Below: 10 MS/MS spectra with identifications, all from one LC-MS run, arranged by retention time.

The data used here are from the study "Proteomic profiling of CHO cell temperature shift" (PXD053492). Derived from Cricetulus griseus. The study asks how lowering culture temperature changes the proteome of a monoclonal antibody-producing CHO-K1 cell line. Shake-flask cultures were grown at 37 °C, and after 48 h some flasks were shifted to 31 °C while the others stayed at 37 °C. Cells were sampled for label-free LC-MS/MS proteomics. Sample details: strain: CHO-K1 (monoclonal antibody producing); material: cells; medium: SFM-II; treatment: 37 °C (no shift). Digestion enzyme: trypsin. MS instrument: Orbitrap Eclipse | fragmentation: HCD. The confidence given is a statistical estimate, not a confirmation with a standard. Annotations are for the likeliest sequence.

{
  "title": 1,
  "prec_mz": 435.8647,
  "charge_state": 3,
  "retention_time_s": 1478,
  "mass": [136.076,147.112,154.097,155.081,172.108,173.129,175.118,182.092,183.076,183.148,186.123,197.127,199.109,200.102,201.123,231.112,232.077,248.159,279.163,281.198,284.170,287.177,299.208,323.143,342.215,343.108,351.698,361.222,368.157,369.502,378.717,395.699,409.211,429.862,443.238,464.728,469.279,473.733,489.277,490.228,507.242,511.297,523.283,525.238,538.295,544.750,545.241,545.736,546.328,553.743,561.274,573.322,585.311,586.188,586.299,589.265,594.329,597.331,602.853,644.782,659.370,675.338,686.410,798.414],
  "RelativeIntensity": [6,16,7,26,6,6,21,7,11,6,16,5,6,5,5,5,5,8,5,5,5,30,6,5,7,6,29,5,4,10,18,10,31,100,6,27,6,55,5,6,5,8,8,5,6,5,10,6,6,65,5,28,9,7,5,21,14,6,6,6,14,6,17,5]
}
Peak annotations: 175.12 [y1 +R] | 287.18 [y4^2+ +LRE] | 351.70 [y5^2+ +E] | 409.21 [y6^2+ +D] | 473.73 [y7^2+ +E] | 553.74 [y8^2+ +C[+57.0215]] | 369.50 [y8^3+] | 589.27 [y9^2+ +A] | 200.10 [b2 +QA] | 443.24 [y3-NH3] | 464.73 [y7-H2O^2+] | 182.09 [b2-H2O] | 183.08 [b2-NH3] | 343.11 [b3-NH3] | 586.19 [b5-H2O] | 172.11 [a2] | 429.86 [prec-H2O^3+] | 232.08 [internal AC[+57.0215]]
Assignment: QAC[+57.0215]EDELRER
Estimated confidence: 99%
Other possibilities: none
Precursor error: -4.3 ppm
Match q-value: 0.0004

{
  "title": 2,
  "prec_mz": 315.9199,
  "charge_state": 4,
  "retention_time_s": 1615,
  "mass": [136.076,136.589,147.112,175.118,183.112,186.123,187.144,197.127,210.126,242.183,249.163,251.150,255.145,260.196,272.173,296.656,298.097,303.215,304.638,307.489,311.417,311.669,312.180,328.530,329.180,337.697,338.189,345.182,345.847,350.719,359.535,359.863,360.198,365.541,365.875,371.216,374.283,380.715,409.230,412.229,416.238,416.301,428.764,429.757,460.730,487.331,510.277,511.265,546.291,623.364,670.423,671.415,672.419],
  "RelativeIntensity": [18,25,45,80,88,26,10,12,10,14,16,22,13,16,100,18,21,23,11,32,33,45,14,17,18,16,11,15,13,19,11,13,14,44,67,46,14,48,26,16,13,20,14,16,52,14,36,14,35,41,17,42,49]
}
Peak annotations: 175.12 [y1 +R] | 272.17 [y2 +P] | 136.59 [y2^2+] | 409.23 [y3 +H] | 510.28 [y4 +T] | 623.36 [y5 +L] | 312.18 [y5^2+] | 380.72 [y6^2+ +H] | 460.73 [y7^2+ +C[+57.0215]] | 307.49 [y7^3+] | 345.18 [y8^3+ +L] | 255.15 [y2-NH3] | 210.13 [b2-H2O] | 311.42 [prec-H2O^4+] | 311.67 [prec-NH3^4+]
Assignment: QVLC[+57.0215]HLTHPR
Estimated confidence: 99%
Other possibilities: none
Precursor error: -4.1 ppm
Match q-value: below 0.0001
Protein: Tubulin tyrosine ligase-like family, member 12 (Ttll12, G3HXU0)

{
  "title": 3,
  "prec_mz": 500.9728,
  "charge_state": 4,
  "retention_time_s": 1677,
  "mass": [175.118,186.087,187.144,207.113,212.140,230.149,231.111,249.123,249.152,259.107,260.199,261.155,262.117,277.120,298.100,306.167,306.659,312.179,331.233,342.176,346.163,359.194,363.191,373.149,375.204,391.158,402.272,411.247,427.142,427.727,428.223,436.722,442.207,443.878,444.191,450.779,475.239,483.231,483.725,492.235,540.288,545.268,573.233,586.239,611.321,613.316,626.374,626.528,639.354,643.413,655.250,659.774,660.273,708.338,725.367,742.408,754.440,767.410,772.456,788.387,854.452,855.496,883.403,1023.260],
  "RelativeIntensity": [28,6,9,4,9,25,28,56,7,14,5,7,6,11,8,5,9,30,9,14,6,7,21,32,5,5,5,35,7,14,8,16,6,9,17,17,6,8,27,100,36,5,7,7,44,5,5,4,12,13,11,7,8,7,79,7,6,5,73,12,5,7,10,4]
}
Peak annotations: 306.66 [y5^2+] | 342.18 [y6^2+ +A] | 545.27 [y9^2+ +KYD] | 298.10 [b2 +HC[+57.0215]] | 427.14 [b3 +E] | 655.25 [b5 +LD] | 659.77 [b10^2+] | 660.27 [b10^2+ 13C]
Assignment: HC[+57.0215]ELDQEKYDAHDNVK
Estimated confidence: 90%
Other possibilities: none
Precursor error: -3.6 ppm
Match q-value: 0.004
Protein: Rab-like protein 2B isoform X4 (Rabl2b, A0A9J7K418)
Likely co-fragmented peptide: TKEQLAALK (2+, m/z 501.30): 230.15 [b2] | 260.20 [y2] | 331.23 [y3] | 359.19 [b3] | 402.27 [y4] | 643.41 [y6] | 742.41 [b7] | 772.46 [y7] | 855.50 [b8]

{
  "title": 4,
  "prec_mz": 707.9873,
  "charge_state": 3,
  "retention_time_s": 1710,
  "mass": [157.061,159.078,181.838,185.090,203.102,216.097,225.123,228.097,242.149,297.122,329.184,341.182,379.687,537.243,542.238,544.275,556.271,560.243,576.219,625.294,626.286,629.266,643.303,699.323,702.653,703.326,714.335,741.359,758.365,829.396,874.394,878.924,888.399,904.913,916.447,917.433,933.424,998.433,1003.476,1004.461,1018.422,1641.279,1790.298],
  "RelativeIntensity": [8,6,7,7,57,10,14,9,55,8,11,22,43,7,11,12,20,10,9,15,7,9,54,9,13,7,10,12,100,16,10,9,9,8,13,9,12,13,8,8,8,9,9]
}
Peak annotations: 203.10 [y2 +SP] | 758.37 [y7] | 379.69 [y7^2+] | 829.40 [y8 +A] | 916.45 [y9 +S] | 1003.48 [y10 +S] | 242.15 [b2 +LQ] | 329.18 [b3 +S] | 544.28 [b5 +SQ] | 874.39 [b9] | 185.09 [y2-H2O] | 643.30 [y6-H2O] | 888.40 [y19-H2O^2+] | 225.12 [b2-NH3] | 159.08 [internal GT] | 216.10 [internal QS] | 341.18 [internal PDK] | 556.27 [internal PDKSQ]
Assignment: LQSSQGSEGSGTSSAPDKSQSP
Estimated confidence: 90%
Other possibilities: none
Precursor error: -2.7 ppm
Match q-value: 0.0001

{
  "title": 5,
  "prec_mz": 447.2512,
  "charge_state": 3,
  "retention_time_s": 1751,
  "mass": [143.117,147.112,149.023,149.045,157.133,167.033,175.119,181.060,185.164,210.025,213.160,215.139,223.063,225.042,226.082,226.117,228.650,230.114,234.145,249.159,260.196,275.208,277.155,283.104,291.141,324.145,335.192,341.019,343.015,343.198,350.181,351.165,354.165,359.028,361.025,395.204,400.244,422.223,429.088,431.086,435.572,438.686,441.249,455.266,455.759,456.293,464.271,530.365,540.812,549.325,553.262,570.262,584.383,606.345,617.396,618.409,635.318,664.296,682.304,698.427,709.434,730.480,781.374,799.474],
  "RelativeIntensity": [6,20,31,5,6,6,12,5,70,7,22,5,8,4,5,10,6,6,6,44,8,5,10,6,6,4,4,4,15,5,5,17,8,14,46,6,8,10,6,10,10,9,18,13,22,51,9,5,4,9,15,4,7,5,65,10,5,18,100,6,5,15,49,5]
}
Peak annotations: 175.12 [y1 +R] | 456.29 [y4 +PAL] | 228.65 [y4^2+] | 584.38 [y5 +K] | 698.43 [y6 +N] | 799.47 [y7 +T] | 400.24 [y7^2+] | 464.27 [y8^2+ +Q] | 549.33 [y10^2+ +GI] | 606.35 [y11^2+ +N] | 455.27 [y8-H2O^2+] | 455.76 [y8-NH3^2+] | 540.81 [y10-NH3^2+] | 226.08 [b2-NH3] | 283.10 [b3-NH3] | 395.20 [b4-H2O] | 441.25 [prec-H2O^3+] | 343.20 [internal IQT]
Assignment: QNGIQTNKPALR
Estimated confidence: 99%
Other possibilities: none
Precursor error: -3.7 ppm
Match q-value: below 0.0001
Likely co-fragmented peptide: IVEMSTSK (2+, m/z 447.73): 147.11 [y1] | 213.16 [b2] | 234.15 [y2] | 335.19 [y3] | 422.22 [y4] | 553.26 [y5] | 682.30 [y6] | 781.37 [y7]

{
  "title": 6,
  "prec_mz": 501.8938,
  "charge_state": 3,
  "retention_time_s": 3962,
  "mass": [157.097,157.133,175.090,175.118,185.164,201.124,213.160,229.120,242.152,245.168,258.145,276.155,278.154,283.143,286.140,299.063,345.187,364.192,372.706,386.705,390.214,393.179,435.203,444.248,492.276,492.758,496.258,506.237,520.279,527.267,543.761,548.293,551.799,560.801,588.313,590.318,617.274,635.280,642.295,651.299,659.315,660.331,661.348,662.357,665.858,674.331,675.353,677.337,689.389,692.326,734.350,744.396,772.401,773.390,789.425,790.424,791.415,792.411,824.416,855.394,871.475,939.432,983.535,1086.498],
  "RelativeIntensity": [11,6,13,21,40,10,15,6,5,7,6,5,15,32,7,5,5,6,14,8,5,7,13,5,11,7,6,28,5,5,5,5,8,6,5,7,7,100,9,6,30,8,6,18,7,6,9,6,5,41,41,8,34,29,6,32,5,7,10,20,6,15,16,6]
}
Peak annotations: 175.12 [y1 +R] | 548.29 [y4 +NMK] | 677.34 [y5 +E] | 939.43 [y7 +DF] | 1086.50 [y8 +F] | 651.30 [y11^2+ +GSA] | 642.30 [y11-H2O^2+] | 175.09 [a2]
Assignment: MAGSAFDFENMKR
Estimated confidence: 90%
Other possibilities: none
Precursor error: -3.4 ppm
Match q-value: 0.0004
Likely co-fragmented peptide: VKEGMNIVEAMER (3+, m/z 502.59): 435.20 [y3] | 506.24 [y4] | 635.28 [y5] | 659.32 [b6] | 734.35 [y6] | 772.40 [b7]

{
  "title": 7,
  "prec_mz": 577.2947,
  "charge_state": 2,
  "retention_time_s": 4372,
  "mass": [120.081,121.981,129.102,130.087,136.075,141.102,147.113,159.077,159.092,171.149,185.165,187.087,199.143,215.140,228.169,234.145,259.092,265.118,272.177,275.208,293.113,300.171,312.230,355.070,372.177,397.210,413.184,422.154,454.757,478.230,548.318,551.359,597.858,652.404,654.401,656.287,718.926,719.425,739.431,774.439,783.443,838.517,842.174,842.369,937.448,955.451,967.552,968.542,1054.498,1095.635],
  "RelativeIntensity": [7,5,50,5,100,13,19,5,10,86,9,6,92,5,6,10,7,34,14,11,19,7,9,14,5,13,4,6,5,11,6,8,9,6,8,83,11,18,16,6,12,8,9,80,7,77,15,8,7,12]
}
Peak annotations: 147.11 [y1 +K] | 234.15 [y2 +S] | 397.21 [y3 +Y] | 656.29 [y6 +GSD] | 842.37 [y7 +W] | 955.45 [y8 +L] | 478.23 [y8^2+] | 199.14 [b2 +VV] | 312.23 [b3 +L] | 129.10 [y1-H2O] | 130.09 [y1-NH3] | 937.45 [y8-H2O] | 171.15 [a2] | 272.18 [internal LW-CO] | 300.17 [internal LW] | 136.08 [Y immonium] | 159.09 [W immonium]
Assignment: VVLWGSDYSK
Estimated confidence: 99%
Other possibilities: none
Precursor error: -5.8 ppm
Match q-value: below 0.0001
Likely co-fragmented peptide: YEEIVKEVSTYIKK (3+, m/z 576.98): 275.21 [y2] | 293.11 [b2] | 422.15 [b3] | 551.36 [y4] | 652.40 [y5] | 739.43 [y6] | 1095.64 [y9]

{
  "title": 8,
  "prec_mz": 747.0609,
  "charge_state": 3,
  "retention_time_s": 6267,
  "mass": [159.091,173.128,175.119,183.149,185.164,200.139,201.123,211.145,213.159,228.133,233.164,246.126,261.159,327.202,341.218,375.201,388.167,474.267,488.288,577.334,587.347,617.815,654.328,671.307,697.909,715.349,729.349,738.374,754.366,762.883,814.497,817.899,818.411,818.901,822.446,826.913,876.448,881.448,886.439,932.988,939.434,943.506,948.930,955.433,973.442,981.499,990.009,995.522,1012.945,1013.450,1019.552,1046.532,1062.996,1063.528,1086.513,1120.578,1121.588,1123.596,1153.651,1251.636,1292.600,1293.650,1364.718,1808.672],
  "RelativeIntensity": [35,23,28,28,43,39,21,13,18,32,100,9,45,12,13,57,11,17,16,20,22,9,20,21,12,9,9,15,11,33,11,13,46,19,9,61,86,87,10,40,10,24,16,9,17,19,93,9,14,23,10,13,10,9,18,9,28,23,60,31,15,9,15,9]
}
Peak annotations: 175.12 [y1 +R] | 474.27 [y4 +AVE] | 587.35 [y5 +L] | 943.51 [y8 +ENI] | 1153.65 [y10 +PI] | 577.33 [y10^2+] | 973.44 [b9] | 1086.51 [b10 +I] | 826.91 [b15^2+] | 955.43 [b9-H2O] | 817.90 [b15-H2O^2+] | 818.41 [b15-NH3^2+] | 341.22 [internal NIL]
Assignment: SKGDQPLC[+57.0215]SIPIENILAVER
Estimated confidence: 90%
Other possibilities: none
Precursor error: -3.1 ppm
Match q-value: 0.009

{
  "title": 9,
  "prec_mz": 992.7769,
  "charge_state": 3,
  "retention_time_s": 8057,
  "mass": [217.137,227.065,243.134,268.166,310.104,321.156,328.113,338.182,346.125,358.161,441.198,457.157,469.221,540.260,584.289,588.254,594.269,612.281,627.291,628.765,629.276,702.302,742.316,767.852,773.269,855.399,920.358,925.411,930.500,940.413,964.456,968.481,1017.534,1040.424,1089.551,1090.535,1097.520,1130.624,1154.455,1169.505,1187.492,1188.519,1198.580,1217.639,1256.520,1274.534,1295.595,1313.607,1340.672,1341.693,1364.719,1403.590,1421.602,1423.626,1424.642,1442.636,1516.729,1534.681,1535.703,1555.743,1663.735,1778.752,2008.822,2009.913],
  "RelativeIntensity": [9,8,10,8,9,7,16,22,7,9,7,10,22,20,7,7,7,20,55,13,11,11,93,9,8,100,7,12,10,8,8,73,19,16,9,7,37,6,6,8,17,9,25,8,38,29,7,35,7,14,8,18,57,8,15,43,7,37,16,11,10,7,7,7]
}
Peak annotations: 338.18 [y2 +YR] | 469.22 [y3 +M] | 540.26 [y4 +A] | 627.29 [y5 +S] | 742.32 [y6 +D] | 855.40 [y7 +L] | 968.48 [y8 +I] | 1097.52 [y9 +E] | 1198.58 [y10 +T] | 1313.61 [y11 +D] | 1442.64 [y12 +E] | 1555.74 [y13 +I] | 268.17 [b3 +GPL] | 612.28 [b6 +PSC[+57.0215]] | 925.41 [b9 +PSE] | 1040.42 [b10 +D] | 1187.49 [b11 +F] | 1274.53 [b12 +S] | 1421.60 [b13 +F] | 1534.68 [b14 +I] | 1663.74 [b15 +E] | 1778.75 [b16 +D] | 2008.82 [b18 +TE] | 321.16 [y2-NH3] | 1295.60 [y11-H2O] | 1424.64 [y12-H2O] | 594.27 [b6-H2O] | 1169.51 [b11-H2O] | 1256.52 [b12-H2O] | 1403.59 [b13-H2O] | 584.29 [a6] | 243.13 [internal IE] | 328.11 [internal EDT-H2O] | 346.13 [internal EDT] | 358.16 [internal IED]
Assignment: GPLPSC[+57.0215]PSEDFSFIEDTEILDSAMYR
Estimated confidence: 99%
Other possibilities: none
Precursor error: -3.9 ppm
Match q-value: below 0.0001

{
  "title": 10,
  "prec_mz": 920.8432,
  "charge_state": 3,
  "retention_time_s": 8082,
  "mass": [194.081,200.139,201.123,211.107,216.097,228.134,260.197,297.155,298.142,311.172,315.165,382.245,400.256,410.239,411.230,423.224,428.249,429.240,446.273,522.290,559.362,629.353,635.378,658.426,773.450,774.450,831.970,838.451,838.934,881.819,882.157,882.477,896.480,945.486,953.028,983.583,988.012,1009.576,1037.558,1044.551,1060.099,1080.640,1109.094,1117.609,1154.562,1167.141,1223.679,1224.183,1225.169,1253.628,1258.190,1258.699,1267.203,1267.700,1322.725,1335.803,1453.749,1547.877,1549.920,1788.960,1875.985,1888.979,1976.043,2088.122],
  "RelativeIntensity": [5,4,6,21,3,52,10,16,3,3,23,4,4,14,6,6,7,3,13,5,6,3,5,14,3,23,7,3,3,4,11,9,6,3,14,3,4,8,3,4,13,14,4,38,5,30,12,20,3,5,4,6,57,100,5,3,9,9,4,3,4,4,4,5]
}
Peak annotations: 260.20 [y2 +IK] | 446.27 [y3 +W] | 559.36 [y4 +L] | 658.43 [y5 +V] | 773.45 [y6 +D] | 983.58 [y8 +PI] | 1080.64 [y9 +P] | 1335.80 [y11 +RV] | 1547.88 [y13 +PD] | 774.45 [y13^2+] | 831.97 [y14^2+ +D] | 896.48 [y15^2+ +E] | 953.03 [y16^2+ +L] | 1009.58 [y17^2+ +I] | 1060.10 [y18^2+ +T] | 1117.61 [y19^2+ +D] | 1167.14 [y20^2+ +V] | 1223.68 [y21^2+ +L] | 1267.20 [y22^2+ +S] | 228.13 [b2 +VQ] | 315.17 [b3 +S] | 428.25 [b4 +L] | 1109.09 [y19-NH3^2+] | 1258.19 [y22-H2O^2+] | 1258.70 [y22-NH3^2+] | 1322.73 [y23-NH3^2+] | 211.11 [b2-NH3] | 297.16 [b3-H2O] | 298.14 [b3-NH3] | 410.24 [b4-H2O] | 411.23 [b4-NH3] | 838.45 [b8-H2O] | 200.14 [a2] | 400.26 [a4] | 201.12 [internal SL] | 216.10 [internal QS] | 423.22 [internal PPID] | 522.29 [internal PPIDV] | 635.38 [internal PPIDVL] | 1224.18 [y21^2+ 13C] | 1267.70 [y22^2+ 13C]
Assignment: VQSLVDTILEDPDRVPPIDVLWIK
Estimated confidence: 99%
Other possibilities: none
Precursor error: -1.1 ppm
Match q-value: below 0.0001
Protein: Sulfiredoxin-1 (Srxn1, G3I8Z5)